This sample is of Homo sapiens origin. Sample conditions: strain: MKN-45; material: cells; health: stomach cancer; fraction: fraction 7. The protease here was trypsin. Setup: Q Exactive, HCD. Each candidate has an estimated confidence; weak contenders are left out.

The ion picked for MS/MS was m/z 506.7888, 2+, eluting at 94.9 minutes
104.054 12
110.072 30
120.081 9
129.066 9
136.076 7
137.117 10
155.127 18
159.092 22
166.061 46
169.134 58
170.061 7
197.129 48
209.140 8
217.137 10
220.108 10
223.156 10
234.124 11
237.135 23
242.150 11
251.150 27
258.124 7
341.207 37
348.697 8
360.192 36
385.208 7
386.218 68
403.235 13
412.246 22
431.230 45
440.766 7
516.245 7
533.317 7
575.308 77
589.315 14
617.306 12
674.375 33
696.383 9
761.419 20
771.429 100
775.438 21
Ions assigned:
ion	m/z
y(1)	155.127
y(2)	341.207
y(3)	412.246
y(4)	575.308
y(5)	674.375
y(6)	771.429
y(6)^2+	386.218
b(2)	129.066
b(3)	242.150
y(1)-H2O	137.117
PV-CO internal	169.134
PV internal	197.129
AW internal	258.124
PVY internal	360.192
PVYA internal	431.230
PVYAW internal	617.306
Y immonium	136.076
W immonium	159.092
Suggested sequence: AGIPVYAWK[+8.0142], probability 0.99
Modifications: a heavy SILAC label on K9
Calculated mass: 1011.5633 Da
Intensity explained: 66%
Cleavages seen: 7 of 8
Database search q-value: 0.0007
Protein's organism: Homo sapiens
Order not shown by the fragments: A1-G2